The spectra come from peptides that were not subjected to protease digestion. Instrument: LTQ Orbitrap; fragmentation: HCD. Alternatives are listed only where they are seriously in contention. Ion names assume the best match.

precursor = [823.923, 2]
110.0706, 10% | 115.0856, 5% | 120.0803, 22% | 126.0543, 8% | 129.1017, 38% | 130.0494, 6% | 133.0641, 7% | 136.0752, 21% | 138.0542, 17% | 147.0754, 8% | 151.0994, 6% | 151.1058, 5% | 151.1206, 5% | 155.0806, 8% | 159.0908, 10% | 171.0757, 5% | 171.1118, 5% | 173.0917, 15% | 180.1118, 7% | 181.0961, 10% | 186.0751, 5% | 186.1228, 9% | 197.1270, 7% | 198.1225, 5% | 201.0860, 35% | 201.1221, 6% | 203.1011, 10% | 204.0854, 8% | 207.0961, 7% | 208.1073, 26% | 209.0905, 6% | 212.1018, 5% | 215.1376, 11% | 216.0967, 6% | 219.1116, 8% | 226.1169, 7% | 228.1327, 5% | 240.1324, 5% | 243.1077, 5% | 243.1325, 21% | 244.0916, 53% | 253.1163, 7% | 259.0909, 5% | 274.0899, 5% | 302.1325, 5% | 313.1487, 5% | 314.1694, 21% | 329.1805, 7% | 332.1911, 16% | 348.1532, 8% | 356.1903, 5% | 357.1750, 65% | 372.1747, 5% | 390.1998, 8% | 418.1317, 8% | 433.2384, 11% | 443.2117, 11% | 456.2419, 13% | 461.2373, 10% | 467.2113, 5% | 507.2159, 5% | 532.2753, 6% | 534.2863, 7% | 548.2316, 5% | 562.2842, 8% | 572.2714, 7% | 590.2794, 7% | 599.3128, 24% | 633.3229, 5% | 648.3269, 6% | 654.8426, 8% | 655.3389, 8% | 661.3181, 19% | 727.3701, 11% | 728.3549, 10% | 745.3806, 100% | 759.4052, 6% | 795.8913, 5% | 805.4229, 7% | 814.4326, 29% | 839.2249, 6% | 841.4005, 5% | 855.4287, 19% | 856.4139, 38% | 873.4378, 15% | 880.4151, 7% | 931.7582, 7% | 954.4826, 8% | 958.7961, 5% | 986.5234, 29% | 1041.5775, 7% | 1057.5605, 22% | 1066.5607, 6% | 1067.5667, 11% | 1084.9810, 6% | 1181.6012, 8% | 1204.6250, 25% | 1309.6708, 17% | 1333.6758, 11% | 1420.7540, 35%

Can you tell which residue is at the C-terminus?
Glutamine (Q).

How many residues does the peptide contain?
Number of residues: 15.

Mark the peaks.
imm F = 120.0803; y1-NH3 = 130.0494; y1 = 147.0754; a2 = 173.0917; b2 = 201.0860; internal PNT = 313.1487; b3 = 314.1694; y3 = 332.1911; internal EFA = 348.1532; internal ELE = 372.1747; internal LEF = 390.1998; y4 = 433.2384; b4 = 443.2117; internal LEFA = 461.2373; y5 = 534.2863; a5 = 562.2842; b5-H2O = 572.2714; b5 = 590.2794; internal PNTTGK = 599.3128; a6 = 633.3229; y6 = 648.3269; b6 = 661.3181; y7-H2O = 727.3701; y7-NH3 = 728.3549; y7 = 745.3806; y8-H2O = 855.4287; y8-NH3 = 856.4139; y8 = 873.4378; y9 = 986.5234; y10 = 1057.5605; y11 = 1204.6250; y12 = 1333.6758

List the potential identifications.
AELEFAIQPNTTGKQ - 0.99

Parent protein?
Moesin (MSN, P26038), residues 14 to 28 (shared; other genes: 2).

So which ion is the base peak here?
mz=745.3806; ion=y7; description=the last 7 residues (PNTTGKQ), charge 1+

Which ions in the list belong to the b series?
b2, b3, b4, b5 and b6.